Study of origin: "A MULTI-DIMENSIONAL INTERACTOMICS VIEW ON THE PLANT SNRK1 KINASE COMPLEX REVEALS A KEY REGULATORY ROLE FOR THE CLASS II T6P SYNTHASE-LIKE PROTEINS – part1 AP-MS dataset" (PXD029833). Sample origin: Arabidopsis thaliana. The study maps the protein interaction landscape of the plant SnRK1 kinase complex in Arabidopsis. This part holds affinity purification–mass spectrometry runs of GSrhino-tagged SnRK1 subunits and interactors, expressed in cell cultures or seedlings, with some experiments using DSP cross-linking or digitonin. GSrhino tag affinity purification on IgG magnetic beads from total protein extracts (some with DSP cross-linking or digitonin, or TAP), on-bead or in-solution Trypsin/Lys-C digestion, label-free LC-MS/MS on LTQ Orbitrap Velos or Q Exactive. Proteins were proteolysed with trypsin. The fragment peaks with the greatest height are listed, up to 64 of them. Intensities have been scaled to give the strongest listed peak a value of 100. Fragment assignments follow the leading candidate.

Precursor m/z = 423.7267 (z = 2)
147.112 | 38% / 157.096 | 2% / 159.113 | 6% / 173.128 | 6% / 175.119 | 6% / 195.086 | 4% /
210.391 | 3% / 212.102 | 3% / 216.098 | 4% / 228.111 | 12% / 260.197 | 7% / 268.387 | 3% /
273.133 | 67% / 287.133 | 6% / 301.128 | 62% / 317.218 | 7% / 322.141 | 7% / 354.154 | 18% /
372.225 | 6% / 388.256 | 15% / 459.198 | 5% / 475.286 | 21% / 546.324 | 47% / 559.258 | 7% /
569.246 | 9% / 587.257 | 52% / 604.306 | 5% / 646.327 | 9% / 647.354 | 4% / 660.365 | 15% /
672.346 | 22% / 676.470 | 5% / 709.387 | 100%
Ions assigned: [(147.112, "y1 +K"), (260.197, "y2 +L"), (317.218, "y3 +G"), (388.256, "y4 +A"), (475.286, "y5 +S"), (546.324, "y6 +A"), (709.387, "y7 +Y"), (301.128, "b2 +HY"), (459.198, "b4 +AS"), (587.257, "b6 +AG"), (354.154, "b3-H2O"), (569.246, "b6-H2O"), (273.133, "a2"), (559.258, "a6"), (216.098, "internal SAG"), (287.133, "internal ASAG"), (322.141, "internal YAS")]
Candidate peptides:
* HYASAGLK: 99%
Modified residues: none
Calculated monoisotopic mass: 845.4396 Da
Explained intensity: 81%
Bonds covered: 7 of 7
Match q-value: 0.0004